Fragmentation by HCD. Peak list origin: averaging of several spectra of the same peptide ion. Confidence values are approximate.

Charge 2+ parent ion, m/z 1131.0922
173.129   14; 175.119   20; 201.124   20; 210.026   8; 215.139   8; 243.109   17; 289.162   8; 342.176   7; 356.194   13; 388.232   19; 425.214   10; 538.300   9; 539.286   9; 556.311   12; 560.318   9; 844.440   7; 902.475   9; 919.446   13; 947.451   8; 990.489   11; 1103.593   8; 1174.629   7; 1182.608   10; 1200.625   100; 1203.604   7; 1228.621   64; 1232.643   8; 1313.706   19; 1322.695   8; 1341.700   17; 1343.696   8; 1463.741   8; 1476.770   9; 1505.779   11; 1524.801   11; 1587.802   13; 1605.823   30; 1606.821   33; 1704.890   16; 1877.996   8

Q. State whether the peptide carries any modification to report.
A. Yes. The peptide carries the following: nitrosylation on Y8.

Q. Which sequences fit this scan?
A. TVINQVTY(+28.99)LPIASEVTDVNR (99%)

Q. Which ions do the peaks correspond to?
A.
| m/z | ion |
|---|---|
| 175.119 | y1 |
| 289.162 | y2 |
| 388.232 | y3 |
| 919.446 | y8 |
| 990.489 | y9 |
| 1200.625 | y11 |
| 1313.706 | y12 |
| 1606.821 | y14 |
| 201.124 | b2 |
| 556.311 | b5 |
| 1182.608 | y11-18 |
| 844.440 | y15-18(2+) |
| 538.300 | b5-18 |
| 539.286 | b5-17 |
| 173.129 | a2 |
| 243.109 | int. NQ |
| 342.176 | int. NQV |
| 356.194 | int. INQ |

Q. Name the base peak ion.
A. The peak at m/z 1200.625 is assigned to y11, which represents the last 11 residues (PIASEVTDVNR), charge 1+.

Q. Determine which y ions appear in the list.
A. y1, y2, y3, y8, y9, y11, y12 and y14.

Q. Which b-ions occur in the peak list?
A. b2 and b5.

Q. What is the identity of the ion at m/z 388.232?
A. m/z 388.232, ion y3, the last 3 residues (VNR), charge 1+.